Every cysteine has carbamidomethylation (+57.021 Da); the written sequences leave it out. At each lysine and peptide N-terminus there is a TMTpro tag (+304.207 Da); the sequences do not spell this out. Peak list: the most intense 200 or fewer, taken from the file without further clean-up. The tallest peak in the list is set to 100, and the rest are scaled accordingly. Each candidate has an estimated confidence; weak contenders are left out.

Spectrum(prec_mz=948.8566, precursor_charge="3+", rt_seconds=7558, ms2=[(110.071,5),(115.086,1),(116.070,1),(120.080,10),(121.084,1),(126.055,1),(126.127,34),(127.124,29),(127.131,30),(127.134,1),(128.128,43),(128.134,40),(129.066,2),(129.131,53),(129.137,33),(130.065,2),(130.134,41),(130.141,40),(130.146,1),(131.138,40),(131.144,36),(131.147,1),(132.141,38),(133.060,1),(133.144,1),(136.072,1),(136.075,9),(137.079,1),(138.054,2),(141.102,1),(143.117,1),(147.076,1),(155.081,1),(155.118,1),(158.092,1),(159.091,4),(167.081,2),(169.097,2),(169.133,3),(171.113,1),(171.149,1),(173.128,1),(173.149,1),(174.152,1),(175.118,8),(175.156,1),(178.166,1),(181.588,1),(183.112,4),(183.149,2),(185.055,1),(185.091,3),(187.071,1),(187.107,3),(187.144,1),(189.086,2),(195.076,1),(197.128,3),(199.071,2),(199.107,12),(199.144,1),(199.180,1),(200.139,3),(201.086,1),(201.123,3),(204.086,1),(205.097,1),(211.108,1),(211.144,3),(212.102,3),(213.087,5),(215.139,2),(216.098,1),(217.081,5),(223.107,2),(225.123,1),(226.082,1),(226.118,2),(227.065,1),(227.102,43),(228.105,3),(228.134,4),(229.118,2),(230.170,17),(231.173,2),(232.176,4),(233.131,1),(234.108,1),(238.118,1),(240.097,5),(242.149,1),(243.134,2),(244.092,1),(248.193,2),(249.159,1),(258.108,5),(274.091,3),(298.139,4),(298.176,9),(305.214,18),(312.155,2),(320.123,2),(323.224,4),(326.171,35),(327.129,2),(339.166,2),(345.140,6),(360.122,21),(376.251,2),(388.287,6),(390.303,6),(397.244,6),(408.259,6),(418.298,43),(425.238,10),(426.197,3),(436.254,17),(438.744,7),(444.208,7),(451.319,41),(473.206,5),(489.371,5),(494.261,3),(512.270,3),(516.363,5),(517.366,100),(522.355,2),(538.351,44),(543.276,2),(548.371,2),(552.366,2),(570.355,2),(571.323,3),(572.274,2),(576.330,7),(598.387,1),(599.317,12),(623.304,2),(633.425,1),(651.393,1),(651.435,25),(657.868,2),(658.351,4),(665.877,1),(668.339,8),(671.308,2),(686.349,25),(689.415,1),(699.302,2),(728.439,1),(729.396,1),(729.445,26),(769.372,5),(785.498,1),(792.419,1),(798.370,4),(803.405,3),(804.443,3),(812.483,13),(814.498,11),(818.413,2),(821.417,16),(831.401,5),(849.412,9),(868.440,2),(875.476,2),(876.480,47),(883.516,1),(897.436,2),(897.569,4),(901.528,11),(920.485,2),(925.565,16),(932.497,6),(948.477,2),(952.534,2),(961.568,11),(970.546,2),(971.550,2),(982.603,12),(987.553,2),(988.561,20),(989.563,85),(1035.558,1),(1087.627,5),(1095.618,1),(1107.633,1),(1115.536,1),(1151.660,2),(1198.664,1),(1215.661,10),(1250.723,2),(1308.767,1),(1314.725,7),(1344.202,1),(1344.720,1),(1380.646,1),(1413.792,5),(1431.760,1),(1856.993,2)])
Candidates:
#1 LVPDM[+15.9949]IPEVVSEQVSSYLSK (confidence 99%)
Calculated mass: 2843.5487 Da
Mass error: -0.3 ppm
Share of listed intensity explained: 78%
Precursor neutral mass: 2843.548 Da
Residues the ladder does not order: P3-D4, P7-E8, E12-Q13
Explained peaks: 126.127 is reporter ion | 127.124 is reporter ion | 127.131 is reporter ion | 127.134 is reporter ion | 128.128 is reporter ion | 128.134 is reporter ion | 129.131 is reporter ion | 129.137 is reporter ion | 130.134 is reporter ion | 130.141 is reporter ion | 130.146 is reporter ion | 131.138 is reporter ion | 131.144 is reporter ion | 131.147 is reporter ion | 132.141 is reporter ion | 133.144 is reporter ion | 136.075 is Y immonium | 137.079 is Y immonium 13C | 169.097 is internal VS-H2O | 169.133 is internal VP-CO | 171.149 is internal VV-CO | 173.128 is internal LS-CO | 183.112 is internal LS-H2O | 183.149 is internal IP-CO | 185.091 is internal PD-CO | 187.107 is internal VS | 189.086 is internal SE-CO | 197.128 is internal VP | 199.071 is internal SE-H2O | 199.107 is internal PE-CO | 199.144 is internal VV | 200.139 is internal QV-CO | 201.123 is internal LS | 211.108 is internal EV-H2O | 211.144 is internal IP | 213.087 is internal PD | 217.081 is internal SE | 227.102 is internal PE | 228.105 is internal PE 13C | 228.134 is internal QV | 229.118 is internal EV | 240.097 is internal EQ-H2O | 258.108 is internal EQ | 305.214 is tag ion | 312.155 is internal VPD | 326.171 is internal PEV | 327.129 is internal SEQ-H2O | 345.140 is internal SEQ | 360.122 is internal PDM[+15.9949] | 390.303 is a1 | 418.298 is b1 | 425.238 is internal PEVV | 444.208 is internal VSEQ | 451.319 is y1 | 473.206 is internal PDM[+15.9949]I | 489.371 is a2 | 512.270 is internal PEVVS | 517.366 is b2 | 538.351 is y2 | 633.425 is y3-H2O | 651.435 is y3 | 699.302 is internal PDM[+15.9949]IPE | 729.445 is b4 | 812.483 is b5-CH4SO | 814.498 is y4 | 876.480 is b5 | 883.516 is y5-H2O | 901.528 is y5 | 925.565 is b6-CH4SO | 961.568 is a6 | 970.546 is y6-H2O | 971.550 is b6-H2O | 988.561 is y6 | 989.563 is b6 | 1087.627 is y7 | 1151.660 is b8-CH4SO | 1198.664 is y8-NH3 | 1215.661 is b8 | 1250.723 is b9-CH4SO | 1314.725 is b9 | 1344.720 is y9 | 1413.792 is b10 | 1431.760 is y10 | 1856.993 is b14

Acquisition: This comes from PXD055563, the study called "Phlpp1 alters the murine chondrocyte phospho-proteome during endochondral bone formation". Derived from Mus musculus. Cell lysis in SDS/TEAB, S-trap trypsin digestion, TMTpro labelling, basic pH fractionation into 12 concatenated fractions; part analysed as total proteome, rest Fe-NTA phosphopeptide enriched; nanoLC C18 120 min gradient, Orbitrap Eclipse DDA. Experimental condition: material: chondrocytes; extract: total protein (unenriched); fraction: 10. The protease here was trypsin.